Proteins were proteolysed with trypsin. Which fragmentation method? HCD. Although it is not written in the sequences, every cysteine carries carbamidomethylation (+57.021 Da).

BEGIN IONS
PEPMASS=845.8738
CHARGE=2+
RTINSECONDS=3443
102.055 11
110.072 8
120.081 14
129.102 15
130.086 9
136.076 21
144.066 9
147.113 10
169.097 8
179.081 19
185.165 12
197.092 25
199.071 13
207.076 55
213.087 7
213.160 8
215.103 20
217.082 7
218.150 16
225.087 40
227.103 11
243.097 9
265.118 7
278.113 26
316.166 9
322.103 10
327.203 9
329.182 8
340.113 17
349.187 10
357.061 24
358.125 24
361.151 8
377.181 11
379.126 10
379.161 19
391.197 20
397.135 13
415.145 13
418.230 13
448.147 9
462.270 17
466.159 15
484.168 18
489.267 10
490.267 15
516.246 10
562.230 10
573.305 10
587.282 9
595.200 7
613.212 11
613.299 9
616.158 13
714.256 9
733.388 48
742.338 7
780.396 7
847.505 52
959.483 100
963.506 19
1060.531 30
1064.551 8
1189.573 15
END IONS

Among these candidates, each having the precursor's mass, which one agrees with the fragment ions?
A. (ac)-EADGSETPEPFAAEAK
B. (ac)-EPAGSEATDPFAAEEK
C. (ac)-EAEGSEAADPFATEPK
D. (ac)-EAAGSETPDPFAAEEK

A fits best. b and y ion matches: 11 for A, 1 for B, 2 for C and 2 for D.

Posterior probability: 0.99
Assigned peaks:
959.483	y9
733.388	y7
225.087	b2-H2O
1060.531	y10
358.125	b3
215.103	a2
484.168	b5-H2O
340.113	b3-H2O
218.150	y2
129.102	y1-H2O
1189.573	y11
120.081	F immonium
418.230	y4
415.145	b4
199.071	internal SE-H2O
397.135	b4-H2O
613.212	b6-H2O
102.055	E immonium
227.103	internal PE
147.113	y1
516.246	internal PFAAE
489.267	y5
714.256	b7-H2O
243.097	b2
316.166	internal PFA
587.282	internal PFAAEA
613.299	internal PEPFAA
144.066	a1
130.086	y1-NH3
329.182	y3-H2O
217.082	internal SE